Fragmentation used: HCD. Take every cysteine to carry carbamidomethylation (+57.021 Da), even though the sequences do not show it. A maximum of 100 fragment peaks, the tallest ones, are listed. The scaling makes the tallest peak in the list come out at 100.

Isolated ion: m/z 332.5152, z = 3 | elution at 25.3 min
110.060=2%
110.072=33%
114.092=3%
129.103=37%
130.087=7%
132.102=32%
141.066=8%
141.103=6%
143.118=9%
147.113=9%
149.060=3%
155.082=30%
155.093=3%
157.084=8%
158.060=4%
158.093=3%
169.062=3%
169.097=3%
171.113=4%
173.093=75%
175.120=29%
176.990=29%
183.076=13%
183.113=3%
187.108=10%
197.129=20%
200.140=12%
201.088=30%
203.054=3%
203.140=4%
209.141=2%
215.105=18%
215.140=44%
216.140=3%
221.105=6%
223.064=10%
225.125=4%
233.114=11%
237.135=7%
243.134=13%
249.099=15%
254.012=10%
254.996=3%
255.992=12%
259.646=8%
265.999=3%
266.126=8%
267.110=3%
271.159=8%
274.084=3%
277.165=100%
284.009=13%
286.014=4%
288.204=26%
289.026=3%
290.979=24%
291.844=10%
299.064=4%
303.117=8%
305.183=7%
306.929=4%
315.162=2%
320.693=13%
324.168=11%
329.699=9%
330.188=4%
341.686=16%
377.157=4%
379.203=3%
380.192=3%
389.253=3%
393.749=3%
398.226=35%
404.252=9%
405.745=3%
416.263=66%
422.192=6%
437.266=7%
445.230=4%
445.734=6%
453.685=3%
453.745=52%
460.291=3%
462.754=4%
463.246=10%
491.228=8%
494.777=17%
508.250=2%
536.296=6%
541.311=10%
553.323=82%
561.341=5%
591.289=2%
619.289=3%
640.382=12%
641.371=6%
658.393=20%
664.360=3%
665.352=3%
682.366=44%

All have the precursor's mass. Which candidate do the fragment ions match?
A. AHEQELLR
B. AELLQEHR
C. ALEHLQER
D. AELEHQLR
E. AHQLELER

Pick D, AELEHQLR.

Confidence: confident, 99%
Labelled peaks: Imm-H (110.072), y1-17 (158.093), a2 (173.093), y1 (175.120), b2-18 (183.076), b2 (201.088), internal-EL-28 (215.140), internal-EL-18 (225.125), internal-EL (243.134), internal-EH-18 (249.099), internal-HQ (266.126), internal-EH (267.110), y4(2+) (277.165), y2 (288.204), y5(2+) (341.686), internal-LEH (380.192), y6(2+) (398.226), y3 (416.263), y7-18(2+) (453.745), y7(2+) (462.754), internal-LEHQ (508.250), y4-17 (536.296), y4 (553.323), y5-18 (664.360), y5 (682.366)